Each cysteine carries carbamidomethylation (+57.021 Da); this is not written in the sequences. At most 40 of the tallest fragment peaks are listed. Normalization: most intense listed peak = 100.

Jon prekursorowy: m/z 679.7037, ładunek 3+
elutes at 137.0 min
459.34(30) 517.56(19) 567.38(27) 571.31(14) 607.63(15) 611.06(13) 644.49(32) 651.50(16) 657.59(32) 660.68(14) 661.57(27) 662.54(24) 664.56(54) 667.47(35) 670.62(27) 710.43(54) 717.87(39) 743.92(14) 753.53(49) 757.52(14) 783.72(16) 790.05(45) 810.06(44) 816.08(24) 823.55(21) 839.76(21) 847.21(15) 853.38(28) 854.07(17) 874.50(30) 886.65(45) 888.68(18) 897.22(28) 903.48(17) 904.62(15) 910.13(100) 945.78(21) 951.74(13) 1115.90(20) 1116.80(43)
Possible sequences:
  IIDPDGVIQTVEINAGGIGR (prob. 90%)
Molecular formula: C88H149N25O30; Theoretical neutral mass: 2036.0902 Da; Precursor error: -0.5 ppm; Explained intensity: 35%; Protein: Alkyl hydroperoxide reductase C (ahpC, P80239)
Peak identities:
459.34(30) [y5] 517.56(19) [unknown] 567.38(27) [b11-18(2+)] 571.31(14) [unknown] 607.63(15) [unknown] 611.06(13) [unknown] 644.49(32) [y7] 651.50(16) [unknown] 657.59(32) [unknown] 660.68(14) [unknown] 661.57(27) [unknown] 662.54(24) [unknown] 664.56(54) [y13(2+)] 667.47(35) [unknown] 670.62(27) [unknown] 710.43(54) [b7] 717.87(39) [unknown] 743.92(14) [unknown] 753.53(49) [unknown] 757.52(14) [y8] 783.72(16) [unknown] 790.05(45) [b15(2+)] 810.06(44) [unknown] 816.08(24) [unknown] 823.55(21) [b8] 839.76(21) [unknown] 847.21(15) [b17(2+)] 853.38(28) [unknown] 854.07(17) [unknown] 874.50(30) [unknown] 886.65(45) [y9] 888.68(18) [unknown] 897.22(28) [y18-18(2+)] 903.48(17) [b18(2+)] 904.62(15) [unknown] 910.13(100) [unknown] 945.78(21) [unknown] 951.74(13) [b9] 1115.90(20) [unknown] 1116.80(43) [unknown]

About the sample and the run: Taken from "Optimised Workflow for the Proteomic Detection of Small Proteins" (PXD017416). Organism(s): Bacillus subtilis subsp. subtilis str. 168. The enzyme used for digestion was trypsin. MS2 fragmentation method: CID. MS2 resolution: low (0.5 m/z tolerance).